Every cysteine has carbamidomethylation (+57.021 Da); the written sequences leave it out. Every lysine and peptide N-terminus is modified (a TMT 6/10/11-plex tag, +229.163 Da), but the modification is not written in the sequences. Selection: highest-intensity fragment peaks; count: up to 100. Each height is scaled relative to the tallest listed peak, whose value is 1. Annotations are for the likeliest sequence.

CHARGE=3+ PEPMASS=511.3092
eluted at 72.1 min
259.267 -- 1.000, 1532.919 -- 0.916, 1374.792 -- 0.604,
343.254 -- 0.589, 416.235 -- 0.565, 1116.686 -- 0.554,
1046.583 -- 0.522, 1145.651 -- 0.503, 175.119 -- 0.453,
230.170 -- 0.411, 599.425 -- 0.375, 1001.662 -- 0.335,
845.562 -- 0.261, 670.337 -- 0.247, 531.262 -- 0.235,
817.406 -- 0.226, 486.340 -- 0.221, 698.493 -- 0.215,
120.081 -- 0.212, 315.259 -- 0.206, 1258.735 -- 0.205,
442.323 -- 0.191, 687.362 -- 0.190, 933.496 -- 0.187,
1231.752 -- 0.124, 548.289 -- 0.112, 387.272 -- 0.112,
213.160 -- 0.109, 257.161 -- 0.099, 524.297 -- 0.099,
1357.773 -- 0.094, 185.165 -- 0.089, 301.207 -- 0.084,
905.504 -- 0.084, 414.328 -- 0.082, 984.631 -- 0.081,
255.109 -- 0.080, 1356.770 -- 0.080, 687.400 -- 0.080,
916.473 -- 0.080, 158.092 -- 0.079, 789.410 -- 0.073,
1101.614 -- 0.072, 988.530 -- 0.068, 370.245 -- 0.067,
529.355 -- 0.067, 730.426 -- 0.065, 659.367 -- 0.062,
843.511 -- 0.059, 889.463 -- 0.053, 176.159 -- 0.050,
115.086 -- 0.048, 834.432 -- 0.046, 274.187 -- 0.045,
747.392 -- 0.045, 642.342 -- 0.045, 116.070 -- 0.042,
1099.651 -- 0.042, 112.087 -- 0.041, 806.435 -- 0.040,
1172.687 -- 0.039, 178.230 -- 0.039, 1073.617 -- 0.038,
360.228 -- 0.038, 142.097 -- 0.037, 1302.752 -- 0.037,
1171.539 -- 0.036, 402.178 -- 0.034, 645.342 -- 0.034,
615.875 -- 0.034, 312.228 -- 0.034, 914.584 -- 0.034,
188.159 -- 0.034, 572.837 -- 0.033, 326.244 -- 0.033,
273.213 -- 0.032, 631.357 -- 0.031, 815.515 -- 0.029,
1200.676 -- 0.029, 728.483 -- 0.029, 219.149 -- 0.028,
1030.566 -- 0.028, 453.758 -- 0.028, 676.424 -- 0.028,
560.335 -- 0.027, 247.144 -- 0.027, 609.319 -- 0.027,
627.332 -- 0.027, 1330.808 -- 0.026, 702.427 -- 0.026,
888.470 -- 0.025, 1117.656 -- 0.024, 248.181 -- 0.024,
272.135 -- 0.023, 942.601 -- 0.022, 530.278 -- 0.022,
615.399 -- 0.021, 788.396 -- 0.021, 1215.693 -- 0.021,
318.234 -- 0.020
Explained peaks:
175.12,y1 +R
274.19,y2 +V
387.27,y3 +L
486.34,y4 +V
599.43,y5 +L
698.49,y6 +V
845.56,y7 +F
1001.66,y8 +R
1116.69,y9 +D
301.21,b1 +A
416.24,b2 +D
531.26,b3 +D
687.36,b4 +R
834.43,b5 +F
933.50,b6 +V
1046.58,b7 +L
1145.65,b8 +V
1258.74,b9 +L
158.09,y1-NH3
257.16,y2-NH3
370.25,y3-NH3
984.63,y8-NH3
670.34,b4-NH3
817.41,b5-NH3
916.47,b6-NH3
273.21,a1
659.37,a4
806.44,a5
905.50,a6
1117.66,a8
185.17,int VL-CO
213.16,int VL
219.15,int FV-CO
247.14,int FV
272.14,int DR
312.23,int VLV
326.24,int LVL
360.23,int FVL
112.09,R-NH3 immonium
120.08,F immonium
230.17,tag ion
Ranking: {"ADDRFVLVLVR": 0.99}
Modifications: only the fixed ones
Monoisotopic mass: 1530.9085 Da
Error: -1.8 ppm
Intensity explained: 55%
Cleavages seen: 10 of 10
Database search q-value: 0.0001
Source protein: Proline--tRNA ligase (proS, O31755)
Protein positions: 285-295
Taxon: Bacillus subtilis
Measured neutral mass: 1530.906 Da
Order not fixed by the main ion series: none

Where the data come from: The sample analysed here came from Bacillus subtilis PY79. The sample: strain: PY79; material: mature spores; extract: high pH reversed-phase peptide fraction; fraction: 6. Digested with trypsin. Analysis was carried out on Orbitrap Fusion.